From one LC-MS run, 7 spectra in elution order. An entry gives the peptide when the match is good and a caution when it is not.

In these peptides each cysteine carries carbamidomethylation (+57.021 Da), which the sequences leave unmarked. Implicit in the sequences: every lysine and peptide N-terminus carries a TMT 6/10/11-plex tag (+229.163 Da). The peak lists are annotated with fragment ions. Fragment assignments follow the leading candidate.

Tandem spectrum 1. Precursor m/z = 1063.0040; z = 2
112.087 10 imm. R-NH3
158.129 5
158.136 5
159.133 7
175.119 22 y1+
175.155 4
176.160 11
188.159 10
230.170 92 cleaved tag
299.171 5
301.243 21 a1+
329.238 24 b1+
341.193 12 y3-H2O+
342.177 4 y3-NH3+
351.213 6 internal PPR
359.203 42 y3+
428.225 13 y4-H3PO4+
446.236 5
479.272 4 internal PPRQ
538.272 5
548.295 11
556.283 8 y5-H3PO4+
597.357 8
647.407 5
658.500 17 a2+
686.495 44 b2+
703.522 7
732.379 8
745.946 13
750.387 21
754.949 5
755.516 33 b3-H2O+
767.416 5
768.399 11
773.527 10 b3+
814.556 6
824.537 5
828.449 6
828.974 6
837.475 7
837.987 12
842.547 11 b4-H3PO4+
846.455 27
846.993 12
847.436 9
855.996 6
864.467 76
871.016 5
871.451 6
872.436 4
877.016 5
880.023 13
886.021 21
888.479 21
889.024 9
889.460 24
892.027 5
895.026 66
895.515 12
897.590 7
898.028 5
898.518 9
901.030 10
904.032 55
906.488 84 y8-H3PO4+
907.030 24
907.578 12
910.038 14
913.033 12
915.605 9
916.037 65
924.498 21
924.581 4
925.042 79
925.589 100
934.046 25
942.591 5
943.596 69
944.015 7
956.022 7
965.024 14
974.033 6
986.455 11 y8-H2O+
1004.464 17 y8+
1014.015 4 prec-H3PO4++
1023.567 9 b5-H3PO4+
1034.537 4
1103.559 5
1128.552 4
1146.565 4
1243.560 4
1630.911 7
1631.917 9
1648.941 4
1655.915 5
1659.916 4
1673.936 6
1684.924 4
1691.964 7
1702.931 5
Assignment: VKSS(ph)T(ph)PPRQS(ph)PSR
Assignment confidence: 0.95
Protein match: Serine/arginine repetitive matrix protein 2 (SRRM2, Q9UQ35)

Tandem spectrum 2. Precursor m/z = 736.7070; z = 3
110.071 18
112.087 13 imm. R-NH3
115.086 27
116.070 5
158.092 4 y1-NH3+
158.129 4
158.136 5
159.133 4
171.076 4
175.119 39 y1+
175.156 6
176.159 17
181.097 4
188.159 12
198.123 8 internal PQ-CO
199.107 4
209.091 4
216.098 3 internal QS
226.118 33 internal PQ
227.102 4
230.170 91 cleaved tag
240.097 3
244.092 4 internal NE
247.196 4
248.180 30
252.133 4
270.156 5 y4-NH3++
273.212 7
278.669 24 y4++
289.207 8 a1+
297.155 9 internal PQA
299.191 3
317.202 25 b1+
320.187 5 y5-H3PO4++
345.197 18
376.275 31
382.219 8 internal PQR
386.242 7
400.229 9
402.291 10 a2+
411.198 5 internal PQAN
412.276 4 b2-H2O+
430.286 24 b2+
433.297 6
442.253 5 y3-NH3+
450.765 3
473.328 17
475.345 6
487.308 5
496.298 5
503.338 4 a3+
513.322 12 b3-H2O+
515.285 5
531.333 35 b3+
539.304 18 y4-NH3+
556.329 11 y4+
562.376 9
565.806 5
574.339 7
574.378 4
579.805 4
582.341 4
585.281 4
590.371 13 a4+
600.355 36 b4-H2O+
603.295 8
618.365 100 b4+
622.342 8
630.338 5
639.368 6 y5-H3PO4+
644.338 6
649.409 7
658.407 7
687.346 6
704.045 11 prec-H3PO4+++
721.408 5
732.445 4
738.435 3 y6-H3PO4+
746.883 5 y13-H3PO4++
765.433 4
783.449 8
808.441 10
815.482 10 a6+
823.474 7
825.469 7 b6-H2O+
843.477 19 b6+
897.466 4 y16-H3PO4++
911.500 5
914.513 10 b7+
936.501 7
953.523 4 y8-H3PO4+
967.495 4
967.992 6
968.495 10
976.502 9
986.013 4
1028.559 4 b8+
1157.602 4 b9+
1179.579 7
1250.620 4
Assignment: SITSPQANEQSVT(ph)PQRR
Assignment confidence: 0.98
Protein match: Serine/arginine repetitive matrix protein 2 (SRRM2, Q9UQ35)

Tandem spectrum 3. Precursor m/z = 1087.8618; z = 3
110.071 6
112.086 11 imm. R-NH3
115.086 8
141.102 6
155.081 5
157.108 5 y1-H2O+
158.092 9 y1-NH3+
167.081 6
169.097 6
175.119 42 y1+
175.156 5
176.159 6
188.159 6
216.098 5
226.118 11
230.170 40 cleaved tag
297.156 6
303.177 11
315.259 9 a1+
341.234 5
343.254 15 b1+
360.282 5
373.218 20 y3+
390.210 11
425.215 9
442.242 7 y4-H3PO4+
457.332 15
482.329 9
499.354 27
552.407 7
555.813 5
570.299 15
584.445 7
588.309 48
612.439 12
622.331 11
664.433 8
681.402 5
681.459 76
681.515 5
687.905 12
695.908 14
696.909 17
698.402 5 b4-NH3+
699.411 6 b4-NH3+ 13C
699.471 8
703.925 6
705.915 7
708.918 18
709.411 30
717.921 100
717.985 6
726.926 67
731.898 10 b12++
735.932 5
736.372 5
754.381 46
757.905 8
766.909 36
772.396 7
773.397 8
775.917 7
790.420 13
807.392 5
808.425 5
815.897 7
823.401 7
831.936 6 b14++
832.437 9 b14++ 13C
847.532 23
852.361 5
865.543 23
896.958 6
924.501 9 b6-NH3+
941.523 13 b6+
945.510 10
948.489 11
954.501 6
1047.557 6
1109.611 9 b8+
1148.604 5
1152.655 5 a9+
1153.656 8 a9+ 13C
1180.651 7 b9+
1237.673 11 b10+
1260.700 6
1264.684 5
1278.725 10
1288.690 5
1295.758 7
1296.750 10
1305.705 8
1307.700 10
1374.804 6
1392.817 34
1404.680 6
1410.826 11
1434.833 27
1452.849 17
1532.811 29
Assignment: ISREPEPAAGPQAEESATVSAPAPM(ox)S(ph)PTR as its M+2 isotope
Assignment confidence: 0.75

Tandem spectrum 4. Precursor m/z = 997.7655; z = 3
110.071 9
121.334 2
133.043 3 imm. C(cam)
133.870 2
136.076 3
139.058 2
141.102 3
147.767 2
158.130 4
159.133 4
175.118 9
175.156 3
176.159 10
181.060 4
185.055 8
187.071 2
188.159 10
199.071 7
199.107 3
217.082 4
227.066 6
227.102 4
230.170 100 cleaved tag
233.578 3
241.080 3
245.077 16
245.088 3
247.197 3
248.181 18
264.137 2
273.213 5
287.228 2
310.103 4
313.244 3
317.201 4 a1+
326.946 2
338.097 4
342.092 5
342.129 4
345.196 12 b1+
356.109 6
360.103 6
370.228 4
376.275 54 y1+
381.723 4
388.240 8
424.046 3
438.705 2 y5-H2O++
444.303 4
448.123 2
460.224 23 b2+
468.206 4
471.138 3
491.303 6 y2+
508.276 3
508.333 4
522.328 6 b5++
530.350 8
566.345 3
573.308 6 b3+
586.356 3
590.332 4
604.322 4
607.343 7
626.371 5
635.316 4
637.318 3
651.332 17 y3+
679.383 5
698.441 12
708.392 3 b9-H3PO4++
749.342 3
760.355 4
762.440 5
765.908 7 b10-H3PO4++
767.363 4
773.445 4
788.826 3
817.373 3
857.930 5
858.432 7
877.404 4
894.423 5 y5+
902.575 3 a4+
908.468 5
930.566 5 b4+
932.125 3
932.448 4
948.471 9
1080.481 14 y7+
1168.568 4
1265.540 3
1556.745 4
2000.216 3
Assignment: DDLKLS(ph)SSEDS(ph)DGEQDCDK as its M+1 isotope
Assignment confidence: 0.35
Also possible: DDLKLSS(ph)SEDS(ph)DGEQDCDK as its M+1 isotope 0.35; DDLKLSSS(ph)EDS(ph)DGEQDCDK as its M+1 isotope 0.25
These differ only in where the modification sits.
Protein match: AF4/FMR2 family member 4 (AFF4, Q9UHB7)

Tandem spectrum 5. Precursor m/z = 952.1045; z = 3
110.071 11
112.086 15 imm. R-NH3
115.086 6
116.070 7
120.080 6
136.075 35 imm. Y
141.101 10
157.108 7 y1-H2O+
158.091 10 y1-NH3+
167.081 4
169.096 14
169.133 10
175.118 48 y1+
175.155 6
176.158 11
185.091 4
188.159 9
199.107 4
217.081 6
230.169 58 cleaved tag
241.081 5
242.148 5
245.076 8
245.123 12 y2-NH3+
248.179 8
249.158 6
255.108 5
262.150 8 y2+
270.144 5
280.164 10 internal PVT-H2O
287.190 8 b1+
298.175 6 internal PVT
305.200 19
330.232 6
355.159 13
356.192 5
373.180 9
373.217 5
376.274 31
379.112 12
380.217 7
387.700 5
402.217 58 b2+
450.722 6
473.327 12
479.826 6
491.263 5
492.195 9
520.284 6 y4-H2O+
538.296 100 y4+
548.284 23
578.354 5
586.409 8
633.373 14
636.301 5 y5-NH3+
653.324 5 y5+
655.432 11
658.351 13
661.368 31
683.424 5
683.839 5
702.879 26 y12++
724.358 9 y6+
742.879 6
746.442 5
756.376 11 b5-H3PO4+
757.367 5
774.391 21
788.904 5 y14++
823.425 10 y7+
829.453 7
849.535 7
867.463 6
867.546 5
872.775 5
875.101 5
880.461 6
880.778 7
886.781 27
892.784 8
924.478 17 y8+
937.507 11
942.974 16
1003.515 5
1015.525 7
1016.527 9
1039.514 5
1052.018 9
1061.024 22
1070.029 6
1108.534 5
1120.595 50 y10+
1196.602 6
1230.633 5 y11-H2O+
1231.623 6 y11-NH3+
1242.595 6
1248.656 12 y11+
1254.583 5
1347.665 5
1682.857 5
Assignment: GN(deam)RT(ph)DGS(ph)ISGDRQPVTVADYISR
Assignment confidence: 0.85
Protein match: RNA-binding protein FXR2 (FXR2, P51116)

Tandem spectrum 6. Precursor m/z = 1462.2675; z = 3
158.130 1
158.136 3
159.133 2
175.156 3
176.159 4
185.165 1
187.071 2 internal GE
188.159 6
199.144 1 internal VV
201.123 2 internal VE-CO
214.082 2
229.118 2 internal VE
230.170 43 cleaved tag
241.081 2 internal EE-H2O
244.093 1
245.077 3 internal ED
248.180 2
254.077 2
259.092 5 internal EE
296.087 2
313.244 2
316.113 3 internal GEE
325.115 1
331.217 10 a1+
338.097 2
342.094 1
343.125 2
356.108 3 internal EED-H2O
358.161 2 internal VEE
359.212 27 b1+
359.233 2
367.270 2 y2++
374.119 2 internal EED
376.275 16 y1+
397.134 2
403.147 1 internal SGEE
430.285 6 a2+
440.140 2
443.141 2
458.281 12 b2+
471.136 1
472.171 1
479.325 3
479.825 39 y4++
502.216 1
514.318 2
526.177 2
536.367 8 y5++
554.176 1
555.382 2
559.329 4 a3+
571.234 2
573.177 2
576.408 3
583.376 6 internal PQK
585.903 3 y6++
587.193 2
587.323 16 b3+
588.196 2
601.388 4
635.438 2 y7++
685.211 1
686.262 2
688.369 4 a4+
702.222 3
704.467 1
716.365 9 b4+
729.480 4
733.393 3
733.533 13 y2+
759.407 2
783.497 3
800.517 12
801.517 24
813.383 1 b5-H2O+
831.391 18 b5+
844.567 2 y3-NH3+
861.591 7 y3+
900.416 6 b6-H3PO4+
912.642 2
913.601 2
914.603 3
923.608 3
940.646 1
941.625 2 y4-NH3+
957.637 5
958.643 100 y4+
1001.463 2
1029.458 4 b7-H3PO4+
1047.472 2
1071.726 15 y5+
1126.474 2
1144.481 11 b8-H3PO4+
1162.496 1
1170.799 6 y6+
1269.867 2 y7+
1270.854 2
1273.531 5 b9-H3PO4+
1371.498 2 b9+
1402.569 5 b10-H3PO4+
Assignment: EVEEDS(ph)EDEEM(ox)S(ph)EDEEDDS(ph)SGEEVVIPQKK
Assignment confidence: 0.40
Also possible: EVEEDS(ph)EDEEM(ox)S(ph)EDEEDDSS(ph)GEEVVIPQKK 0.30; EVEEDS(ph)EDEEM(ox)SEDEEDDS(ph)S(ph)GEEVVIPQKK 0.20
These differ only in where the modification sits.
Protein match: Nucleolin (NCL, P19338)

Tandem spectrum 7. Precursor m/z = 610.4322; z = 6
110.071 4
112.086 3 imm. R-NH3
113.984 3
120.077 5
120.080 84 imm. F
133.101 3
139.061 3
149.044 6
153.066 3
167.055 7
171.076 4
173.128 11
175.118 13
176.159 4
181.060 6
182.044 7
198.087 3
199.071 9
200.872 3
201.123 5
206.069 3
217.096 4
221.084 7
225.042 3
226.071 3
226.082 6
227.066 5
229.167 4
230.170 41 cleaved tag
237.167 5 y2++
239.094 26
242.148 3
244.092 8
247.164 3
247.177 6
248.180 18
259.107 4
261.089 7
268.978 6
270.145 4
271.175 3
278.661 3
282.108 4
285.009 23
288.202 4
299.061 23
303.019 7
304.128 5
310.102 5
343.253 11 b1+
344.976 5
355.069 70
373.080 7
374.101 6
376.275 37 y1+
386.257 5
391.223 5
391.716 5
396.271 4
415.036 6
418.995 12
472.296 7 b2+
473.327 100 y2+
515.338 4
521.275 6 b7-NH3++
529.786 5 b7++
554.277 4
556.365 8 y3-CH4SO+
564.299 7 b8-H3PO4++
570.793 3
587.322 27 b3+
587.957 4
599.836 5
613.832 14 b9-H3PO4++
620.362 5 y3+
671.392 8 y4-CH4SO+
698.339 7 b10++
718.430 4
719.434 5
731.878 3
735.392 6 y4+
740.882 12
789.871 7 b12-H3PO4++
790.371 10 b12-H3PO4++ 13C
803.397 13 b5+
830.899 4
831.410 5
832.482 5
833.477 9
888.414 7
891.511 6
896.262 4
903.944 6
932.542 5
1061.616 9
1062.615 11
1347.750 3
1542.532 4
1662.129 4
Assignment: LEDSEVRS(ph)VAS(ph)NQSEMEFSS(ph)LQDM(ox)PK
Assignment confidence: 0.30
Also possible: LEDSEVRS(ph)VAS(ph)NQS(ph)EMEFSSLQDM(ox)PK 0.30; LEDSEVRS(ph)VAS(ph)NQSEMEFS(ph)SLQDM(ox)PK 0.30
These differ only in where the modification sits.
Protein match: Cell cycle and apoptosis regulator protein 2 (CCAR2, Q8N163)

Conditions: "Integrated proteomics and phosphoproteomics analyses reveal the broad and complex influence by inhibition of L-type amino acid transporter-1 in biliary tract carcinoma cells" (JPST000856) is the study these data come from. Biological source: Homo sapiens. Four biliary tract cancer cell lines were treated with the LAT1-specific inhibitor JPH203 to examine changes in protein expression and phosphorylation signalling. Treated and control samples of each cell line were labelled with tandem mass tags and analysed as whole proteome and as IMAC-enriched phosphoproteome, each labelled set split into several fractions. Sample details: strain: KKU-100; material: biliary tract cancer cells; extract: IMAC phosphopeptide enrichment. Cleavage enzyme: trypsin. The data come from Q Exactive.